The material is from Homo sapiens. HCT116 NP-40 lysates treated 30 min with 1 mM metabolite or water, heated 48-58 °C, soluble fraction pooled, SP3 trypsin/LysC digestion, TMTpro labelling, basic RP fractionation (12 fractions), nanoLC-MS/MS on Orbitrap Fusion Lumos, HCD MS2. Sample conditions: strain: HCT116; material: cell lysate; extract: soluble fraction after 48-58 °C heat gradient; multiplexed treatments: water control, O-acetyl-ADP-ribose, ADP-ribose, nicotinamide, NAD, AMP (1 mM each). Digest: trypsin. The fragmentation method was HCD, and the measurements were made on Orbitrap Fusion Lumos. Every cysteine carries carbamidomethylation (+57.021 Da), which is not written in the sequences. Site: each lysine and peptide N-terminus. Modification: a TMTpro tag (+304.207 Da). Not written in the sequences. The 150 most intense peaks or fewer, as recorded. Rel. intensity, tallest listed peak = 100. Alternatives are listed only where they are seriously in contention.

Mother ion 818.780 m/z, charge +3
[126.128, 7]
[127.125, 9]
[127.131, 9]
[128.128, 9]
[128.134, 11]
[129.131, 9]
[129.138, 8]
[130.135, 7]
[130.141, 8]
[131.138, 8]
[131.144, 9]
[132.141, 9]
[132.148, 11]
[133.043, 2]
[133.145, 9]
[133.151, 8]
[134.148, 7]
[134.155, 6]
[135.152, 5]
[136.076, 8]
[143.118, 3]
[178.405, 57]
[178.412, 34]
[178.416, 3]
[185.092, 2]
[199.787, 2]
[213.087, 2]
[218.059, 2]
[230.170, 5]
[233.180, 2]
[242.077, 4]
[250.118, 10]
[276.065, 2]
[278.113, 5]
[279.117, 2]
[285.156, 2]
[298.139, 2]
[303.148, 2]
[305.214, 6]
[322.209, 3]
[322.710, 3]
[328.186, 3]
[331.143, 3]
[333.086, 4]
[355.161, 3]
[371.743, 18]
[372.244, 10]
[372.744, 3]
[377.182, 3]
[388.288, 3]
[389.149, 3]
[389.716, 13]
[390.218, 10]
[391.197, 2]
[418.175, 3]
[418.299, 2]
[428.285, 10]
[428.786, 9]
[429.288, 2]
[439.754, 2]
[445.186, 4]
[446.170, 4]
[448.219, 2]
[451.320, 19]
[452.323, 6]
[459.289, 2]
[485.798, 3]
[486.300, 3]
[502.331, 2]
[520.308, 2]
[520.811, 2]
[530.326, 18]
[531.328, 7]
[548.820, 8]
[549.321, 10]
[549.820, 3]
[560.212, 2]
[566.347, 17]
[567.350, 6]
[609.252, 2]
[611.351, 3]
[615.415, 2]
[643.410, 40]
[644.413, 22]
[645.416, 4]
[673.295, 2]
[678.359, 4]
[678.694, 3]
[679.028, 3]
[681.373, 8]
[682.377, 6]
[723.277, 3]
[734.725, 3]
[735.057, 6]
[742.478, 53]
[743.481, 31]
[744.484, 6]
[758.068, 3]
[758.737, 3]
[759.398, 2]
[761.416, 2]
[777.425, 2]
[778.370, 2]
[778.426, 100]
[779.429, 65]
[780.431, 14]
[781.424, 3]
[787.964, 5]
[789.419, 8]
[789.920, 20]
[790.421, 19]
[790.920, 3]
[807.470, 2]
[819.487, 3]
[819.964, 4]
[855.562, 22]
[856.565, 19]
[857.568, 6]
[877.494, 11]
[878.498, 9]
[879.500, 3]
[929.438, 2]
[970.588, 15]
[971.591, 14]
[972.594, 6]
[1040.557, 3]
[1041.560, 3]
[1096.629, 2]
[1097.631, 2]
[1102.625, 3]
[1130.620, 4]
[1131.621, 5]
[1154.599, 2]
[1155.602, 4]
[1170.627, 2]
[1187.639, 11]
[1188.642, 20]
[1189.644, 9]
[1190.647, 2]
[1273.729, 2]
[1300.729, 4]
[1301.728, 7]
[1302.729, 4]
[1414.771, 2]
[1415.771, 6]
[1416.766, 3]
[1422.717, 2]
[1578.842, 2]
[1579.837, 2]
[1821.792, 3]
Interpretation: PGAIVIDCGINYVPDDK
Confidence: almost certain
Other candidates: -
PTMs: only the fixed ones | Explained intensity: 68% | Cleavages seen: 15 of 16 | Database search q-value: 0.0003 | Protein: C-1-tetrahydrofolate synthase, cytoplasmic (MTHFD1, P11586) | Neutral mass: 2453.318 Da | Order not fixed by the main ion series: P1-G2
Fragment annotation:
126.128,reporter ion
127.125,reporter ion
127.131,reporter ion
128.128,reporter ion
128.134,reporter ion
129.131,reporter ion
129.138,reporter ion
130.135,reporter ion
130.141,reporter ion
131.138,reporter ion
131.144,reporter ion
132.141,reporter ion
132.148,reporter ion
133.043,Imm-C(cam)
133.145,reporter ion
133.151,reporter ion
134.148,reporter ion
134.155,reporter ion
135.152,reporter ion
136.076,Imm-Y
185.092,int PD-CO
213.087,int PD
218.059,int CG
250.118,int NY-CO
276.065,int DC
278.113,int NY
279.117,int NY isotope
285.156,int GIN
305.214,tag ion
328.186,int VID
331.143,int CGI
333.086,int DCG
377.182,int NYV
389.149,int IDC
389.716,y4++
390.218,y4++ isotope
391.197,int INY
445.186,int CGIN
446.170,int IDCG
448.219,int GINY
451.320,y1
452.323,y1 isotope
459.289,b2
502.331,a3
530.326,b3
531.328,b3 isotope
549.321,y2-NH3
566.347,y2
567.350,y2 isotope
615.415,a4
643.410,b4
644.413,b4 isotope
645.416,b4 2nd isotope
681.373,y3
682.377,y3 isotope
742.478,b5
743.481,b5 isotope
744.484,b5 2nd isotope
778.426,y4
779.429,y4 isotope
780.431,y4 2nd isotope
855.562,b6
856.565,b6 isotope
857.568,b6 2nd isotope
877.494,y5
878.498,y5 isotope
879.500,y5 2nd isotope
970.588,b7
971.591,b7 isotope
972.594,b7 2nd isotope
1040.557,y6
1041.560,y6 isotope
1102.625,a8
1130.620,b8
1131.621,b8 isotope
1154.599,y7
1187.639,b9
1300.729,b10
1414.771,b11